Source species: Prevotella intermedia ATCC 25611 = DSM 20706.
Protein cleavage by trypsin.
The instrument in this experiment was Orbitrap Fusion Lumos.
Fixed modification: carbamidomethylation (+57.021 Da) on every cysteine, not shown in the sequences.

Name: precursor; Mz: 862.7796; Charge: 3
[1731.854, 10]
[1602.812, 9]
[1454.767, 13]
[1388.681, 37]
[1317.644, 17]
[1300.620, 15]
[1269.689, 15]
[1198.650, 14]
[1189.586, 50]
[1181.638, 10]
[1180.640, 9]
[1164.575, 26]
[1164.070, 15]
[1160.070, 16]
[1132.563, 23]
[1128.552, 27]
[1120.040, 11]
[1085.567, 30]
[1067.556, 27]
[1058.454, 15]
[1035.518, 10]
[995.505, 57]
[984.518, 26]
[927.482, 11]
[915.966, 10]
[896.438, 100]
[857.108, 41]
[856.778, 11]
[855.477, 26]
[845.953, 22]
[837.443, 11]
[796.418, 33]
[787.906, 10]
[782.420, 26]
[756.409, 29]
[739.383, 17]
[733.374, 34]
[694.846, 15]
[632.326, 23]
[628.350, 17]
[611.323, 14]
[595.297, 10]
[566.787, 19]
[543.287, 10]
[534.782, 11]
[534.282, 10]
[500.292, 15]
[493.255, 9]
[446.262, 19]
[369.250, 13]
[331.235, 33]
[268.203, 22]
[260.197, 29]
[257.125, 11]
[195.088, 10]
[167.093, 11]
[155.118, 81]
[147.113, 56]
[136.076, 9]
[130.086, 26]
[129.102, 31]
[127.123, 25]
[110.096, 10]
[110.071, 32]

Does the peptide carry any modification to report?
Yes. To report: an acetaldehyde adduct on the N-terminus.

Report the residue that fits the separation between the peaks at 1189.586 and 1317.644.
The observed gap, 128.058, agrees with the residue mass of glutamine (Q), 128.059.

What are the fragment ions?
147.113 y1; 260.197 y2; 331.235 y3; 446.262 y4; 632.326 y6; 733.374 y7; 896.438 y8; 995.505 y9; 1132.563 y10; 566.787 y10^2; 1189.586 y11; 595.297 y11^2; 1317.644 y12; 1388.681 y13; 694.846 y13^2; 1602.812 y15; 1731.854 y16; 915.966 y17^2; 1160.070 y21^2; 155.118 b1; 268.203 b2; 369.250 b3; 500.292 b4; 628.350 b5; 756.409 b6; 855.477 b7; 984.518 b8; 1085.567 b9; 543.287 b9^2; 1198.650 b10; 1269.689 b11; 1454.767 b13; 796.418 b14^2; 845.953 b15^2; 927.482 b16^2; 1128.552 b20^2; 1164.070 b21^2; 129.102 y1-H2O; 130.086 y1-NH3; 1300.620 y12-NH3; 1035.518 y19-NH3^2; 611.323 b5-NH3; 739.383 b6-NH3; 1067.556 b9-H2O; 534.282 b9-H2O^2; 1180.640 b10-H2O; 787.906 b14-NH3^2; 837.443 b15-NH3^2; 1120.040 b20-NH3^2; 127.123 a1; 856.778 prec-H2O^3; 857.108 prec-NH3^3; 167.093 internal-GH-CO; 195.088 internal-GH; 257.125 internal-QQ; 110.071 Imm-H; 136.076 Imm-Y; 534.782 b9-H2O^2 isotope; 1164.575 b21^2 isotope; 1181.638 b10-H2O isotope

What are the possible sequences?
[Delta:H(2)C(2)]-KLTMQQVETIAQGHVYTGEDALK
Certainty: very likely